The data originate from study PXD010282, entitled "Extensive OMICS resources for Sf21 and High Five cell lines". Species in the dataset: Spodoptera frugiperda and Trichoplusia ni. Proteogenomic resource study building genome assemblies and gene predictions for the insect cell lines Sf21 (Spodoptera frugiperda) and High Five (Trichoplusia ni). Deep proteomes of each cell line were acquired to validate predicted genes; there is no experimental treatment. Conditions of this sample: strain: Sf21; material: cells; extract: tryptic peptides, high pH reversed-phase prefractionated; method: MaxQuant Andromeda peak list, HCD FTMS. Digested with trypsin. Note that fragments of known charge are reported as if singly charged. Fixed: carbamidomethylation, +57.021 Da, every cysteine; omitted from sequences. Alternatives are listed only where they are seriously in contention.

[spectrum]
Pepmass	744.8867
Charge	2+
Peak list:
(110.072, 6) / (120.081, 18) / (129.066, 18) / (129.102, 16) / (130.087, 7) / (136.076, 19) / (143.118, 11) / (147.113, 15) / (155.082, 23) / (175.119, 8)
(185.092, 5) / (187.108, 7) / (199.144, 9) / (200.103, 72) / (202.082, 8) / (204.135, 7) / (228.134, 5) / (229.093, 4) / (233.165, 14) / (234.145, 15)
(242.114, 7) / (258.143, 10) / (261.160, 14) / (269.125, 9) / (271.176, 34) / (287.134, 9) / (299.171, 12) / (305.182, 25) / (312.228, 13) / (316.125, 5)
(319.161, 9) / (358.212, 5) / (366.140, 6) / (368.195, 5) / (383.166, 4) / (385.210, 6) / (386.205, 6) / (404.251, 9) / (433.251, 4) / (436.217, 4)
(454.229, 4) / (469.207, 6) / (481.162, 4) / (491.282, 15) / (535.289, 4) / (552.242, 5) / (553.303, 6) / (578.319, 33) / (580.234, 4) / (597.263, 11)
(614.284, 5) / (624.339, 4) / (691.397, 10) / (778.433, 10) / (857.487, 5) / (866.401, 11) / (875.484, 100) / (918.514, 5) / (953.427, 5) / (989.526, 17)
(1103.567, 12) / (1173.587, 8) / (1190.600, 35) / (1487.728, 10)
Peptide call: AGAVSNNPSISSVASK, 0.99
Formula: C61H105N19O24 | Mass error: +0.6 ppm | Bonds covered: 14 of 15 | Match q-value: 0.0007 | Neutral mass: 1487.759 Da | Order not shown by the fragments: A1-G2
Peak annotations:
y9 875.484
b3 200.103
y12 1190.600
a4 271.176
y6 578.319
y3 305.182
b2 129.066
y10 989.526
y1-H2O 129.102
y2 234.145
y5 491.282
y1 147.113
b4 299.171
y11 1103.567
b7-NH3 597.263
y8 778.433
int. AVS 258.143
y7 691.397
y4 404.251
int. SN 202.082
y1-NH3 130.087
int. VS 187.108
b5 386.205
int. PSIS 385.210
int. SNN 316.125
b5-H2O 368.195
b7 614.284
int. GAV 228.134
int. PS 185.092
int. NN 229.093